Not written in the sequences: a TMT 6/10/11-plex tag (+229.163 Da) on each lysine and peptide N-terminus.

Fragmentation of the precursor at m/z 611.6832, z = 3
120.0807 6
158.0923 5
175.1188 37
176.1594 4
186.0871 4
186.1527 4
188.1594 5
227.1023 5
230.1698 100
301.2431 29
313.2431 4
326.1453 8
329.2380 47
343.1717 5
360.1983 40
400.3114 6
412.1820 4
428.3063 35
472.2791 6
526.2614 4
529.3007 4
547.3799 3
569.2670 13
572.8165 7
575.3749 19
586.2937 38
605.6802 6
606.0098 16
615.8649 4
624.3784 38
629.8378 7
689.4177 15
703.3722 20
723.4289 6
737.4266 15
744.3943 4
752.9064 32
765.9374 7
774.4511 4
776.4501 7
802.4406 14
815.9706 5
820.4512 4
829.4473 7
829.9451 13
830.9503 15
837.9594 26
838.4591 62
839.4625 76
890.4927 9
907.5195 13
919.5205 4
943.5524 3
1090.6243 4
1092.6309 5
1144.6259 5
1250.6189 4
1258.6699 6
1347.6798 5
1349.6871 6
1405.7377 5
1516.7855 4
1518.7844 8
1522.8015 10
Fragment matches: y1 = 175.1188 | y3 = 360.1983 | y5 = 586.2937 | y6 = 943.5524 | y6++ = 472.2791 | y7++ = 529.3007 | y8 = 1144.6259 | y8++ = 572.8165 | y9 = 1258.6699 | y9++ = 629.8378 | y10 = 1405.7377 | y10++ = 703.3722 | y11++ = 752.9064 | b1 = 329.2380 | b2 = 428.3063 | b3 = 575.3749 | b4 = 689.4177 | b5 = 776.4501 | b6 = 890.4927 | b7++ = 624.3784 | b9++ = 737.4266 | b10++ = 765.9374 | y1-NH3 = 158.0923 | y3-NH3 = 343.1717 | y5-NH3 = 569.2670 | y11-NH3++ = 744.3943 | b7-NH3++ = 615.8649 | a1 = 301.2431 | a2 = 400.3114 | a3 = 547.3799 | precursor-H2O+++ = 605.6802 | precursor-NH3+++ = 606.0098 | int(GQ) = 186.0871 | int(PE) = 227.1023 | int(PEGQ) = 412.1820 | imm. F = 120.0807 | whole tag = 230.1698
First choice: VVFNSNKPEGQR
Est. probability: 99%
Modified residues: only the fixed ones; Formula: C75[13C]8H135N21[15N]2O23; Backbone bonds with an ion: 10 of 11; From protein: 5'-nucleotidase (NT5E-2, Q8SZY4); Taxon: Drosophila melanogaster; Order not fixed by the main ion series: P8-E9

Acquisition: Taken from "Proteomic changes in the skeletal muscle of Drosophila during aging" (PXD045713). The sample was prepared from Drosophila melanogaster. The sample: run type: fraction series; strain: w1118; material: thorax (skeletal muscle), male; mixed conditions: age 1 week and 8 weeks; fraction: 5. Proteins were subjected to digestion with trypsin. Instrument: Orbitrap Fusion, HCD.